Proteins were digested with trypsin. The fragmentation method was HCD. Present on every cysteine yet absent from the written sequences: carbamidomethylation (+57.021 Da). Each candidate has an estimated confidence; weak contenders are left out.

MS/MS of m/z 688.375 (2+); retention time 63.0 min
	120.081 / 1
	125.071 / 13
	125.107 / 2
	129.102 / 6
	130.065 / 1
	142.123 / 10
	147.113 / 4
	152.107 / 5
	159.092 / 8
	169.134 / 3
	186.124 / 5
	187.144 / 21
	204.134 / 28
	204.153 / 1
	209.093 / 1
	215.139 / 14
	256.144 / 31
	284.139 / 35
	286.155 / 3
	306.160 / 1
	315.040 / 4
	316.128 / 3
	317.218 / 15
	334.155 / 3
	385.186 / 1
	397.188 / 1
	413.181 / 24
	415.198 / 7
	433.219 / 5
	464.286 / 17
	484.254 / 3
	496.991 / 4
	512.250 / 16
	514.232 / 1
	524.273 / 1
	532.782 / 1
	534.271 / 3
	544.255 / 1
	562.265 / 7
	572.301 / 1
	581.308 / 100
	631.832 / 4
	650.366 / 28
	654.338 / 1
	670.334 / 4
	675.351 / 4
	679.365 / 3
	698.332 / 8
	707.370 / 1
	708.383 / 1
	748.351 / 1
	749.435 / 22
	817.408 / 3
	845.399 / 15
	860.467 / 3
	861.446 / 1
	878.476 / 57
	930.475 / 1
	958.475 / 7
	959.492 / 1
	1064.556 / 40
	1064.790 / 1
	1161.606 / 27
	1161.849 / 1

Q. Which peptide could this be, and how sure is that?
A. LTPWEVWFIGK - confident

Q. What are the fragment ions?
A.
  581.31 y9^2
  878.48 y7
  1064.56 y8
  284.14 int. PW
  256.14 int. PW-CO
  650.37 y5
  204.13 y2
  1161.61 y9
  413.18 int. PWE
  749.44 y6
  187.14 a2
  464.29 y4
  512.25 int. PWEV
  845.40 int. PWEVWF
  317.22 y3
  215.14 b2
  698.33 int. PWEVW
  159.09 imm. W
  415.20 int. WEV
  562.27 int. EVWF
  129.10 y1-H2O
  186.12 y2-H2O
  147.11 y1
  631.83 y10^2
  860.47 y7-H2O
  334.16 int. WF
  316.13 int. WE
  679.37 precursor-H2O^2
  286.16 int. VW
  572.30 y9-H2O^2
  524.27 y8-NH3^2
  861.45 y7-NH3
  306.16 int. WF-CO
  397.19 int. WEV-H2O
  532.78 y8^2
  120.08 imm. F
  385.19 int. TPW
  514.23 int. TPWE

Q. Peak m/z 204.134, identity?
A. The peak at m/z 204.134 belongs to y2, i.e. the last 2 residues (GK), charge 1+.

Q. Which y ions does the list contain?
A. y1, y2, y3, y4, y5, y6, y7, y8, y9 and y10.

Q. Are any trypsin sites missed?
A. Missed cleavages: none.

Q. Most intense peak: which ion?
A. For m/z 581.308, the assignment is y9^2: the last 9 residues (PWEVWFIGK), charge 2+.